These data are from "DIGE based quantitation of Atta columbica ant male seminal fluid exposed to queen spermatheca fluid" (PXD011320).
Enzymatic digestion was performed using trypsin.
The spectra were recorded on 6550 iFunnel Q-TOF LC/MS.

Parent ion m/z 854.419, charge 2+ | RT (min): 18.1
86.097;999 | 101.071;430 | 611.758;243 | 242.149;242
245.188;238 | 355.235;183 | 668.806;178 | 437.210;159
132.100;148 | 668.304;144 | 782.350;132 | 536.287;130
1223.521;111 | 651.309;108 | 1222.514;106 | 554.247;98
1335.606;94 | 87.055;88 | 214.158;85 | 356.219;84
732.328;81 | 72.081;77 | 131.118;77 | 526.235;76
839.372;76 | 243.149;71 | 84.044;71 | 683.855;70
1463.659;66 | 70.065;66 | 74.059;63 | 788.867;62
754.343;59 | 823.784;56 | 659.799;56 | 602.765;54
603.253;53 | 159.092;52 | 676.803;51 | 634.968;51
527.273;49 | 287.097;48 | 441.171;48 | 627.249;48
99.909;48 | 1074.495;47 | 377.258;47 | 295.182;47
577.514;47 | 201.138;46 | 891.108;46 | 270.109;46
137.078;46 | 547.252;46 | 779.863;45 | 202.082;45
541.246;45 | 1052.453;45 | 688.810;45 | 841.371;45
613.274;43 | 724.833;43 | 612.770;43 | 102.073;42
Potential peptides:
1) ADLHVDMGPDGNLQLL (0.99)
Modifications: none | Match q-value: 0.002 | Neutral mass: 1706.823 Da | Order not shown by the fragments: A1-H4, P9-D10, G11-N12
Assignments: 132.100 is y1, 245.188 is y2, 437.210 is b4, 536.287 is b5, 651.309 is b6, 782.350 is b7, 839.372 is b8, 526.235 is b10^2, 1222.514 is b12, 611.758 is b12^2, 1335.606 is b13, 668.304 is b13^2, 1463.659 is b14, 732.328 is b14^2, 788.867 is b15^2, 355.235 is y3-H2O, 356.219 is y3-NH3, 602.765 is b12-H2O^2, 603.253 is b12-NH3^2, 659.799 is b13-NH3^2, 779.863 is b15-H2O^2, 242.149 is LQ internal, 270.109 is GPD internal, 287.097 is DGN internal, 70.065 is immonium P, 72.081 is immonium V, 84.044 is immonium Q-NH3, 86.097 is immonium L/I, 87.055 is immonium N, 101.071 is immonium Q, 102.073 is immonium Q iso1, 668.806 is b13^2 iso1, 1223.521 is b12 iso1